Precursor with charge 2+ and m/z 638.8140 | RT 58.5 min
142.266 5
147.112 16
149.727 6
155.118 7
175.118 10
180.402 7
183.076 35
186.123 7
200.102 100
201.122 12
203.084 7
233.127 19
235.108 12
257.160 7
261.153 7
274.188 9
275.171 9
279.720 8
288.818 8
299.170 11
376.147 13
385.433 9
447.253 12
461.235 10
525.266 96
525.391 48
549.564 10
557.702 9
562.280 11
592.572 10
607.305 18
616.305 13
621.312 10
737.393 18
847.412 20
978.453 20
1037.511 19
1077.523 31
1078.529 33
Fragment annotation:
y(1) 147.112
y(2) 275.171
y(4) 461.235
y(5) 562.280
y(8) 847.412
y(9) 978.453
y(10) 1077.523
b(2) 200.102
b(3) 299.170
y(2)-H2O 257.160
b(2)-NH3 183.076
y(10) iso1 1078.529
Candidate peptides:
1) AQVMADVTGEQK [0.99]
PTMs: none
Chemical formula: C52H89N15O20S
Calculated monoisotopic mass: 1275.6129 Da
Precursor error: +0.4 ppm
Share of listed intensity explained: 43%
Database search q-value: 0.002
Order taken from the database: A1-Q2, A5-V7, G9-E10

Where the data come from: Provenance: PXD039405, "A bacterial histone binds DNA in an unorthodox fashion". The sample: organism: Bdellovibrio bacteriovorus; material: cells; extract: whole cell extract; method: Q Exactive, HCD, 120 min gradient. Proteins were proteolysed with trypsin. The fragments were produced by HCD.